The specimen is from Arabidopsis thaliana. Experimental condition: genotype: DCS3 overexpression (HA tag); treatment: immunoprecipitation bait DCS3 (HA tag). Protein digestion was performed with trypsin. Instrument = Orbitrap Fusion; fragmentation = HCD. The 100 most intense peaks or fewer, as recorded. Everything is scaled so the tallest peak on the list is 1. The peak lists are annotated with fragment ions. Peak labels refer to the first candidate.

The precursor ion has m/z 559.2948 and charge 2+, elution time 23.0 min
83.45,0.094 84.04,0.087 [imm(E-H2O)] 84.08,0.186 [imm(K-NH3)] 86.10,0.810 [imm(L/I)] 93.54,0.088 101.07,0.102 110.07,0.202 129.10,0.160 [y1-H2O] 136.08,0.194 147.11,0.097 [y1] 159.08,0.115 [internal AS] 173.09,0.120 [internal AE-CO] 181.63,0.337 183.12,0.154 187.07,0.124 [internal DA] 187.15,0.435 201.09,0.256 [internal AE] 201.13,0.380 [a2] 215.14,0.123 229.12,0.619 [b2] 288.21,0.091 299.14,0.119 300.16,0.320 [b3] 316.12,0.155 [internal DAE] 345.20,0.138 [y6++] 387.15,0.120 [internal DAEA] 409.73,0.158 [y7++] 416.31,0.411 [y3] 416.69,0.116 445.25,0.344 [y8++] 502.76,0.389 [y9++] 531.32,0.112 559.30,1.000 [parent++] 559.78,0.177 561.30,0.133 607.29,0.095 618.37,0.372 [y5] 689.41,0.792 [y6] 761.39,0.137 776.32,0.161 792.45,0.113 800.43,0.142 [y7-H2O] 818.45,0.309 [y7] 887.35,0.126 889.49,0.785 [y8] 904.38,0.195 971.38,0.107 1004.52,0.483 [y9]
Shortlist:
1. IDAEASDLRK [99%]
Formula: C46H80N14O18
Precursor mass error: -2.2 ppm
Neutral mass: 1116.575 Da
Order taken from the database: S6-D7, L8-R9